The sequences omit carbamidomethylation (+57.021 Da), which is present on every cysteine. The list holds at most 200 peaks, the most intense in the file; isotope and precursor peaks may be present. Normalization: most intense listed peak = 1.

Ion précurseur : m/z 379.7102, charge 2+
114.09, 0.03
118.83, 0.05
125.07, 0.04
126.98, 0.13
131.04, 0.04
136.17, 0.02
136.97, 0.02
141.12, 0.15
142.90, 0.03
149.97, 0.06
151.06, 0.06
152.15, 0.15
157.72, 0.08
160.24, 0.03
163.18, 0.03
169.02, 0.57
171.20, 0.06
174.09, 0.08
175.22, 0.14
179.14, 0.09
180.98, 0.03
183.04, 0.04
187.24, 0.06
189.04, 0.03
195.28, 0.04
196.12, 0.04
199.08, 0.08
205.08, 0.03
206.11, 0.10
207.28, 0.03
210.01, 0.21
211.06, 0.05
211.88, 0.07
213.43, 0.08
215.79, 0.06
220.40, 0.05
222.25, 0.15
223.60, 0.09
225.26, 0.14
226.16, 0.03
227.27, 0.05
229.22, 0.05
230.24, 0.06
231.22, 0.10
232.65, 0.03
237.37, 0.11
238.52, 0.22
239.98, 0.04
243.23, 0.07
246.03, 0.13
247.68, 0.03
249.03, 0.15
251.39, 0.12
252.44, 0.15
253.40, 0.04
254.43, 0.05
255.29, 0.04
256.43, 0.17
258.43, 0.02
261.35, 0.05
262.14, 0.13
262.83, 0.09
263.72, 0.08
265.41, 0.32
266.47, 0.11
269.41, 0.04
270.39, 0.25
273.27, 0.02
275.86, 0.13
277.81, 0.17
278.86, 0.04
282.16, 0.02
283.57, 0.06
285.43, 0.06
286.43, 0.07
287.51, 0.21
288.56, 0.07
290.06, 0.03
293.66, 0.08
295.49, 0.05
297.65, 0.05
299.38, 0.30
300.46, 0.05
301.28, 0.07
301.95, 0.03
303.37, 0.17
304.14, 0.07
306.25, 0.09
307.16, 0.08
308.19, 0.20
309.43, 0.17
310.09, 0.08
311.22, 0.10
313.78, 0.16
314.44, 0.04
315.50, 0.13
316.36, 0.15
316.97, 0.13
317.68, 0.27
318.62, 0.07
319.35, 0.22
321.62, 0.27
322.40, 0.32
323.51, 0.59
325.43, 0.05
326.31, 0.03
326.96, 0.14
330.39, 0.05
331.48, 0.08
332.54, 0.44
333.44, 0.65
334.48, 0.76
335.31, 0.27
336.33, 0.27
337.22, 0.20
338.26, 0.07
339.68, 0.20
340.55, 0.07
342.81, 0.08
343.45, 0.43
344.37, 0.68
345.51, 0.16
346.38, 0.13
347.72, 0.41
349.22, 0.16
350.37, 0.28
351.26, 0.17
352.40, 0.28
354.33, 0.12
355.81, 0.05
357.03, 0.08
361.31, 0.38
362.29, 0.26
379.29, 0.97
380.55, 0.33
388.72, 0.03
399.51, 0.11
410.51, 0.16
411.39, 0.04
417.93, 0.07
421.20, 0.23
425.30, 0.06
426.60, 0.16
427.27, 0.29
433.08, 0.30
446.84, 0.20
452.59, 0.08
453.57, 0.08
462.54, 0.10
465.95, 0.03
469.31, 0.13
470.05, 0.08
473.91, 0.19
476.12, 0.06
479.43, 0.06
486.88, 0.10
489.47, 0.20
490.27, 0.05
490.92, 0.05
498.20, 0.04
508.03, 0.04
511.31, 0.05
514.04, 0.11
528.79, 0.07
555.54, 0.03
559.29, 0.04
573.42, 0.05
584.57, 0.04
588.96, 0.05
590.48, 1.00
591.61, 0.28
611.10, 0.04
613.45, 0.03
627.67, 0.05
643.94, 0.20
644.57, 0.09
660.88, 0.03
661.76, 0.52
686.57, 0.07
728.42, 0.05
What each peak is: a2 at 141.12, b2 at 169.02, y1 at 175.22, b3-H2O at 222.25, y2 at 262.14, y3 at 349.22, y5 at 590.48, y5 M+1 at 591.61, y6 at 661.76
Top candidate: PAAK[Acetyl]SSR - 90%
PTMs: acetylation on K4
Molecular formula: C31H55N11O11
Theoretical neutral mass: 757.4083 Da
Intensity explained: 13%
Precursor neutral mass: 757.406 Da
Order taken from the database: A3-K4

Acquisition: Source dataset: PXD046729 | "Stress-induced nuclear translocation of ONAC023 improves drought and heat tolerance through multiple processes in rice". Species sampled: Oryza sativa. The sample: strain: Zhonghua 11 (japonica); material: seedlings; extract: anti-FLAG immunoprecipitation, in-gel trypsin digest. Instrument of acquisition: LTQ Orbitrap Velos. The fragment scans are low resolution (about ±0.5 m/z).